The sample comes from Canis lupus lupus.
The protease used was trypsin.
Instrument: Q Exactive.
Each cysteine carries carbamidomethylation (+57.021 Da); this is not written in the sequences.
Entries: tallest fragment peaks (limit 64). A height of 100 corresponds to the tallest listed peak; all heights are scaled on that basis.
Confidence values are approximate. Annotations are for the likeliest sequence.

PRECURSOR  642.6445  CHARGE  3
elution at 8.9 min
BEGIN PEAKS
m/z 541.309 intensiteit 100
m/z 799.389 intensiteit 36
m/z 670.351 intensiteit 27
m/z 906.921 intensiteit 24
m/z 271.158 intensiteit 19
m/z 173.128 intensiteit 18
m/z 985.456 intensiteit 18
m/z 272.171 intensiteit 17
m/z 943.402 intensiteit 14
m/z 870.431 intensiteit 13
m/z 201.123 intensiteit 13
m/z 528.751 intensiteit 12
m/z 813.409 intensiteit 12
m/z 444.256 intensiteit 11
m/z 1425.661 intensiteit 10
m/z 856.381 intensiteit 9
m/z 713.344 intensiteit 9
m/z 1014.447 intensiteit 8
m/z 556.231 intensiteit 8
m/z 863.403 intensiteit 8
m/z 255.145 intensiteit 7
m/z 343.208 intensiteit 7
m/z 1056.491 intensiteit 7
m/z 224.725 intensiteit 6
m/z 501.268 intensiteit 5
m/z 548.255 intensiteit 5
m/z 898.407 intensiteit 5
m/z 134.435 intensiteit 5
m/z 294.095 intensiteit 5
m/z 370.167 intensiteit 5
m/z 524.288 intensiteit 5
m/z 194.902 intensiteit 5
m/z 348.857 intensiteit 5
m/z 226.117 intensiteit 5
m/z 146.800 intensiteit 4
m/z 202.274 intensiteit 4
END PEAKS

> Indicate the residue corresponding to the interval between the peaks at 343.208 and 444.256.
The two peaks differ by 101.048; this matches threonine (T), residue mass 101.048.

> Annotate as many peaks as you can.
272.171 y2+ | 343.208 y3+ | 444.256 y4+ | 541.309 y5+ | 271.158 y5++ | 670.351 y6+ | 799.389 y7+ | 870.431 y8+ | 985.456 y9+ | 1425.661 y14+ | 863.403 y17++ | 906.921 y18++ | 201.123 b2+ | 501.268 b5+ | 813.409 b9+ | 1056.491 b11+ | 528.751 b11++ | 255.145 y2-NH3+ | 548.255 y10-H2O++ | 898.407 y18-NH3++ | 173.128 a2+

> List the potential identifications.
ISGDKPSGAQDAEEPTAPR 99%

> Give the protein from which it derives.
Inverted formin-2 (INF2, A0A8P0SM50), residues 1230 to 1248 (other genes whose proteins hold it: 1).

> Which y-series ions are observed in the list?
y2, y3, y4, y5, y6, y7, y8, y9, y14, y17 and y18.

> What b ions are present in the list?
b2, b5, b9 and b11.